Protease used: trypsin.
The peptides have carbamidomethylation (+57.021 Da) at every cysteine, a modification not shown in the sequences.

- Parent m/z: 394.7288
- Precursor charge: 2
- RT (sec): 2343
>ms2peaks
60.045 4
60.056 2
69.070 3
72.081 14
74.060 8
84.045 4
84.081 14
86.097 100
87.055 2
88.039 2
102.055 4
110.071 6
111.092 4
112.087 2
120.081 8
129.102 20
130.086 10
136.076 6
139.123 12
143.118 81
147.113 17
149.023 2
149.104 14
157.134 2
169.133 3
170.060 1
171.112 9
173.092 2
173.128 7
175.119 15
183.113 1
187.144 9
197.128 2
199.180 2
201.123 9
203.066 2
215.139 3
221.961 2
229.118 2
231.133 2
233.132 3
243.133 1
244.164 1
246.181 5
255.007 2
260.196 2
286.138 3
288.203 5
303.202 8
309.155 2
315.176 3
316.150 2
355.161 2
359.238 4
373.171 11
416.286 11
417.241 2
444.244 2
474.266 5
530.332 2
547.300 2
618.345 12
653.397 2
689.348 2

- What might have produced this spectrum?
  1. GISDLGVK | secure, 98%

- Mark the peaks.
  L/I immonium	86.097
a2	143.118
y1-18	129.102
y1	147.113
V immonium	72.081
K-17 immonium	84.081
y6	618.345
y4	416.286
b4	373.171
y1-17	130.086
int IS	201.123
b2	171.112
y3	303.202
int IS-28	173.128
y2	246.181
S immonium	60.045
int DLG	286.138
b4-18	355.161
int DL	229.118
int SD	203.066
int ISD	316.150
D immonium	88.039
int IS-18	183.113